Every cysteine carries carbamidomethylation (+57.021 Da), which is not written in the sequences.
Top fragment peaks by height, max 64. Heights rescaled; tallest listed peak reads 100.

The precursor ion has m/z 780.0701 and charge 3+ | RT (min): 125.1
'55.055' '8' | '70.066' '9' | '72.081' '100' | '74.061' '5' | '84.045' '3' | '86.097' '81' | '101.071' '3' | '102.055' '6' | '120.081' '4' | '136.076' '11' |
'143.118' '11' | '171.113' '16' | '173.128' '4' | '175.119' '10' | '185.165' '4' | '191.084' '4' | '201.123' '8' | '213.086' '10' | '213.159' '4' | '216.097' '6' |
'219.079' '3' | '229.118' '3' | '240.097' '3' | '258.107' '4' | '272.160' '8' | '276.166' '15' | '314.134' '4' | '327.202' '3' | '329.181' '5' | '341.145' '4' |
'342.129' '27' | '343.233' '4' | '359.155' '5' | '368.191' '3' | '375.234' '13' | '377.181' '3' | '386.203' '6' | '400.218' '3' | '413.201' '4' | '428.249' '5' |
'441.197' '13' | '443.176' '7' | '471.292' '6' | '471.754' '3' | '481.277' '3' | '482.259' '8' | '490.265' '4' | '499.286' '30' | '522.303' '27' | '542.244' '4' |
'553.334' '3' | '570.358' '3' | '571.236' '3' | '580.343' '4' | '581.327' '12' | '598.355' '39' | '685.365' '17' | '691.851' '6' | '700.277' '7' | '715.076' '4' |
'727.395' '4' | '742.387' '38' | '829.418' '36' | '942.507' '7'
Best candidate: AVTNLVEQTPDEVLSGYFVTR (confidence 99%)
Formula: C104H164N26O35
Monoisotopic mass: 2337.1852 Da
Intensity explained: 93%
Protein's organism: Cryptococcus neoformans
Neutral mass: 2337.188 Da
Stretches of unproven order: A1-V2, Q8-T9, P10-V13
Assigned peaks:
'55.055' '8' "unknown" | '70.066' '9' "imm(P)" | '72.081' '100' "imm(V)" | '74.061' '5' "imm(T)" | '84.045' '3' "imm(E-H2O)" | '86.097' '81' "imm(L/I)" | '101.071' '3' "imm(Q)" | '102.055' '6' "imm(E)" | '120.081' '4' "imm(F)" | '136.076' '11' "imm(Y)" |
'143.118' '11' "a2" | '171.113' '16' "b2" | '173.128' '4' "int. VT-CO" | '175.119' '10' "y1" | '185.165' '4' "int. LV-CO" | '191.084' '4' "unknown" | '201.123' '8' "int. VT" | '213.086' '10' "int. PD" | '213.159' '4' "int. LV" | '216.097' '6' "int. TN" |
'219.079' '3' "unknown" | '229.118' '3' "int. VE" | '240.097' '3' "int. EQ-H2O" | '258.107' '4' "int. EQ" | '272.160' '8' "b3" | '276.166' '15' "y2" | '314.134' '4' "int. TPD" | '327.202' '3' "int. NLV" | '329.181' '5' "int. TNL" | '341.145' '4' "int. EQT-H2O" |
'342.129' '27' "int. PDE" | '343.233' '4' "unknown" | '359.155' '5' "int. EQT" | '368.191' '3' "b4-H2O" | '375.234' '13' "y3" | '377.181' '3' "unknown" | '386.203' '6' "b4" | '400.218' '3' "unknown" | '413.201' '4' "unknown" | '428.249' '5' "int. VTNL" |
'441.197' '13' "int. PDEV" | '443.176' '7' "int. TPDE" | '471.292' '6' "a5" | '471.754' '3' "y8++" | '481.277' '3' "b5-H2O" | '482.259' '8' "b5-NH3" | '490.265' '4' "unknown" | '499.286' '30' "b5" | '522.303' '27' "y4" | '542.244' '4' "unknown" |
'553.334' '3' "unknown" | '570.358' '3' "a6" | '571.236' '3' "unknown" | '580.343' '4' "b6-H2O" | '581.327' '12' "b6-NH3" | '598.355' '39' "b6" | '685.365' '17' "y5" | '691.851' '6' "y12++" | '700.277' '7' "unknown" | '715.076' '4' "unknown" |
'727.395' '4' "b7" | '742.387' '38' "y6" | '829.418' '36' "y7" | '942.507' '7' "y8"

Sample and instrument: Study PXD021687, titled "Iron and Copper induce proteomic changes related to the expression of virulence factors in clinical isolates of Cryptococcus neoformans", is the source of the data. The sample under study is from Cryptococcus neoformans VNI. Experimental condition: strain: clinical isolate 2807 (VNI); material: cytoplasmic protein extract of yeast cells; medium: minimal medium. Enzymatic digestion was performed using trypsin. Instrument = Q Exactive HF.